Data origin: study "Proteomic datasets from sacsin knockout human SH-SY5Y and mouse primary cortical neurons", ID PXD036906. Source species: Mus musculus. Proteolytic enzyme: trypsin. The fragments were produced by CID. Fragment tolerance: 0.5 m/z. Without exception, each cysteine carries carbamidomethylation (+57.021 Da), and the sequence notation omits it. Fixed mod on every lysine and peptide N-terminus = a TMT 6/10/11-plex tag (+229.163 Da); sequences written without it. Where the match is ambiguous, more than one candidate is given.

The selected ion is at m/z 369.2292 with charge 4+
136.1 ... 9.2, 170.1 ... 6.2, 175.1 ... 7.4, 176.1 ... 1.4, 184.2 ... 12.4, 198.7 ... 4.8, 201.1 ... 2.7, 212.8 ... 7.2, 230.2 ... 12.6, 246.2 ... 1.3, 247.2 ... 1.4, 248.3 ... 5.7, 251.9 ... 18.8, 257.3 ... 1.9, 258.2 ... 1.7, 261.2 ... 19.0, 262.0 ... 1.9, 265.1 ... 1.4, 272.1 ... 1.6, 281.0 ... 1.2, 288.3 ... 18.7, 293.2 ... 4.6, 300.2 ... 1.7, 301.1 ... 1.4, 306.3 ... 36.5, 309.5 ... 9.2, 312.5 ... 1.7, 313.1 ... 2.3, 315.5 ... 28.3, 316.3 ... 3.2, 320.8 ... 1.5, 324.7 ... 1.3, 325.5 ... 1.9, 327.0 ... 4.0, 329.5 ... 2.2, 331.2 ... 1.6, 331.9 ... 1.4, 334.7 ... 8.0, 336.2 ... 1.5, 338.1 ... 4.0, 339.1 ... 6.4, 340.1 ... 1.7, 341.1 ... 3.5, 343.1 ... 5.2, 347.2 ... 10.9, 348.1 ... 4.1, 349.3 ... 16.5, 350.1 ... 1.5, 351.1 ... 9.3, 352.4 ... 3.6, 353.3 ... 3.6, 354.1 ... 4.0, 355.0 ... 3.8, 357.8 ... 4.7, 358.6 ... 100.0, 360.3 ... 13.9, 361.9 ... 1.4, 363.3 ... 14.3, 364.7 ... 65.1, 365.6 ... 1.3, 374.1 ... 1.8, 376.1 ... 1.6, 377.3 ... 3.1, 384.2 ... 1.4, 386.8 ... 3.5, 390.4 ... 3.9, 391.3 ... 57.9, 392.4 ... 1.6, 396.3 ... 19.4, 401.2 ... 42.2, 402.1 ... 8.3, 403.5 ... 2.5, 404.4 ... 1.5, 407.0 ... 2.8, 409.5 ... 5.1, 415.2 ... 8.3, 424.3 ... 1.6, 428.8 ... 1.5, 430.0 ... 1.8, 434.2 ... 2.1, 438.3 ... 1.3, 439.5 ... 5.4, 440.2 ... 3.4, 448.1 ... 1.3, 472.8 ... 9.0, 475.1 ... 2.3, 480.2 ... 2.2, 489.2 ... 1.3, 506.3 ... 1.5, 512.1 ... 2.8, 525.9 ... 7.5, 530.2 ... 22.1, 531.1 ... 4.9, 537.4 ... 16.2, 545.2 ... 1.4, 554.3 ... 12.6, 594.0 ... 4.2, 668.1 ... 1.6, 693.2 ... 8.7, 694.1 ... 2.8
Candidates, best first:
  HGKYELLR - firm
Modified residues: only the fixed ones; Chemical formula: C62[13C]8H114N16[15N]2O16; Monoisotopic mass: 1472.8869 Da; Mass error: +0.5 ppm; Intensity explained: 55%; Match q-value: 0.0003; Organism: Mus musculus; Measured neutral mass: 1472.888 Da; Residues the ladder does not order: none
Annotation: Imm-Y 136.1, y(1)+ 175.1, b(1)++ 184.2, y(2)+ 288.3, y(5)++ 347.2, y(6)+++ 351.1, b(5)+++ 358.6, precursor-H2O++++ 364.7, b(3)++ 391.3, b(6)+++ or a(2)+ 396.3, y(3)+ 401.2, y(3)+ M+1 402.1, b(4)++ 472.8, y(6)++ 525.9, y(4)+ 530.2, y(4)+ M+1 531.1, b(5)++ 537.4, y(7)++ 554.3, y(5)+ 693.2, y(5)+ M+1 694.1